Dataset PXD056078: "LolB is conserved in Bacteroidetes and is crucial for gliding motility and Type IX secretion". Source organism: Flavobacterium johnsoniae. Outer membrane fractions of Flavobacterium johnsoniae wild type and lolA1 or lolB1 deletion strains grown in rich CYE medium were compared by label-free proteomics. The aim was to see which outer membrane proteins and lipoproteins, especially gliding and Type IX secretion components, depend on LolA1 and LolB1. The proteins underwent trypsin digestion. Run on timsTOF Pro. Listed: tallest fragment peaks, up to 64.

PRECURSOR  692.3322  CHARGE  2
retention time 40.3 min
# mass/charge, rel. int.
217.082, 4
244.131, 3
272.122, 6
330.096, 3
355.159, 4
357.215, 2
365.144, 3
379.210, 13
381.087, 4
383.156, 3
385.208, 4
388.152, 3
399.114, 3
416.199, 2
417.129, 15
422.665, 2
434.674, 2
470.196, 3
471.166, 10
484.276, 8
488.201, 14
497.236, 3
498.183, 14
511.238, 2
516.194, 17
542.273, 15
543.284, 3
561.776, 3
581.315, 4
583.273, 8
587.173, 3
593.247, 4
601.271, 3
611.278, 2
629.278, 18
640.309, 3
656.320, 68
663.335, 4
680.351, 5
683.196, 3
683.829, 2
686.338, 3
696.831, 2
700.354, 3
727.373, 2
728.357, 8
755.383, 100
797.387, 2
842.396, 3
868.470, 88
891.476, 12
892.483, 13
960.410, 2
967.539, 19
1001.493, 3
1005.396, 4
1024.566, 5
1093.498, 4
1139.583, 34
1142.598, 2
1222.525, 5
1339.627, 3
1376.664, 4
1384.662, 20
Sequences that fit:
- DEN[+0.9840]GVIVNYFGR	very high
Modified residues: deamidation on N3
Chemical formula: C61H90N16O21
Calculated mass: 1382.6466 Da
Matched intensity: 72%
Backbone bonds with an ion: 8 of 11
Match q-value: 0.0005
Observed mass: 1382.650 Da
Order taken from the database: D1-E2, F10-R12
Peak assignments: y3 (379.210), y4 (542.273), y5 (656.320), y6 (755.383), y7 (868.470), y8 (967.539), y8^2 (484.276), y9 (1024.566), y10 (1139.583), b4 (417.129), b5 (516.194), b6 (629.278), b7 (728.357), b8 (842.396), y10-NH3^2 (561.776), b4-H2O (399.114), b5-H2O (498.183), b6-H2O (611.278), a2 (217.082), a5 (488.201), a7 (700.354), prec-NH3^2 (683.829), int. N[+0.9840]GVI (385.208)